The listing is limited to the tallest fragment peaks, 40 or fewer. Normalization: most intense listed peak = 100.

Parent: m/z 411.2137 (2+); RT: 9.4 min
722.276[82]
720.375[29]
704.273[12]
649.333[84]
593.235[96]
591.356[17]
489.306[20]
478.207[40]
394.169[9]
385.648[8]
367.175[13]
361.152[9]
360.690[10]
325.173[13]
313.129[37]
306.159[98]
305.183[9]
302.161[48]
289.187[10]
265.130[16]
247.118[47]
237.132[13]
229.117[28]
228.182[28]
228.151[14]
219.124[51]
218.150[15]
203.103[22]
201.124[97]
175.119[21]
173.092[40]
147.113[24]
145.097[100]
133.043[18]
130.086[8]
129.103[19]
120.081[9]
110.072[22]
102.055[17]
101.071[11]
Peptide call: TAC[Carbamidomethyl]SLAAK, 99%
Modifications: carbamidomethylation on C3 | Chemical formula: C33H60N10O12S | Mass error: +1.9 ppm | Share of listed intensity explained: 39% | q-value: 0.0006 | From protein: WAP four-disulfide core domain 8 (WFDC8, F6WMJ9) | Observed mass: 820.413 Da | Residues whose order the peaks leave open: S4-L5
Fragment ions:
722.276[82] unknown
720.375[29] y(7)
704.273[12] unknown
649.333[84] y(6)
593.235[96] unknown
591.356[17] unknown
489.306[20] y(5)
478.207[40] unknown
394.169[9] unknown
385.648[8] unknown
367.175[13] unknown
361.152[9] internal C[Carbamidomethyl]SL
360.690[10] y(7) 2+
325.173[13] y(6) 2+
313.129[37] unknown
306.159[98] unknown
305.183[9] unknown
302.161[48] unknown
289.187[10] y(3)
265.130[16] unknown
247.118[47] unknown
237.132[13] unknown
229.117[28] unknown
228.182[28] unknown
228.151[14] unknown
219.124[51] unknown
218.150[15] y(2)
203.103[22] unknown
201.124[97] y(2)-NH3
175.119[21] unknown
173.092[40] b(2)
147.113[24] y(1)
145.097[100] a(2)
133.043[18] imm. C(cam)
130.086[8] y(1)-NH3
129.103[19] y(1)-H2O
120.081[9] unknown
110.072[22] unknown
102.055[17] unknown
101.071[11] unknown

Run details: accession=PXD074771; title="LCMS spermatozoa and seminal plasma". The material is from Equus caballus. For digestion, trypsin was used. For these measurements the instrument was Q Exactive HF and fragmentation was done by HCD.